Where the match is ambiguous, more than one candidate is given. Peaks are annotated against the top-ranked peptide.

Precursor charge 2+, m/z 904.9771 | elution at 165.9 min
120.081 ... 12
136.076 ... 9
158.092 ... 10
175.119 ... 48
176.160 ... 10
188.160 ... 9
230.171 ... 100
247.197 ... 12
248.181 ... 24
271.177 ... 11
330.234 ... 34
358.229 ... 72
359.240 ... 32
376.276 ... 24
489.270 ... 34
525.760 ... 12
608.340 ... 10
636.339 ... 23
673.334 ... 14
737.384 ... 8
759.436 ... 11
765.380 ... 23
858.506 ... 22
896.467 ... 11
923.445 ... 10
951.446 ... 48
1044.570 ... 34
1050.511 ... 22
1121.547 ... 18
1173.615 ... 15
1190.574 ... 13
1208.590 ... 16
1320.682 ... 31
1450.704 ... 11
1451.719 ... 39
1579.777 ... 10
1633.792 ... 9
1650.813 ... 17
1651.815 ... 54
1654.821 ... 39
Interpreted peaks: [(175.119, "y1 +R"), (359.240, "y3 +AL"), (759.436, "y7"), (858.506, "y8 +V"), (1044.570, "y10 +GE"), (1173.615, "y11 +E"), (1320.682, "y12 +F"), (1451.719, "y13 +M"), (358.229, "b1 +[+229.1629]-Q"), (489.270, "b2 +M"), (636.339, "b3 +F"), (765.380, "b4 +E"), (951.446, "b6 +GE"), (1050.511, "b7 +V"), (1121.547, "b8 +A"), (1208.590, "b9 +S"), (1450.704, "b11 +LE"), (158.092, "y1-NH3"), (271.177, "y2-NH3"), (1190.574, "b9-H2O"), (330.234, "a1"), (608.340, "a3"), (737.384, "a4"), (923.445, "a6"), (896.467, "parent-NH3++"), (120.081, "immonium F"), (230.171, "cleaved tag")]
Ranked matches:
* [+229.1629]-QMFEGEVASLEALR (99%)
Modifications: a TMT 6/10/11-plex tag on the N-terminus; Chemical formula: C76[13C]4H130N19[15N]O25S; Theoretical neutral mass: 1807.9341 Da; Mass error: +3.1 ppm; Cleavages seen: 10 of 13; Organism: Homo sapiens; Measured neutral mass: 1807.940 Da; Order taken from the database: G5-E6, L10-E11, A12-L13

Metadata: The material is from Homo sapiens. Recorded for this sample: material: lung tissue; clinical group: never-smoker lung adenocarcinoma without EGFR or ALK alteration; extract: tryptic peptides, high-pH reversed-phase fraction, global proteome; fraction: 9. The proteins underwent trypsin digestion. Fragmentation was carried out by HCD, with Q Exactive as the instrument.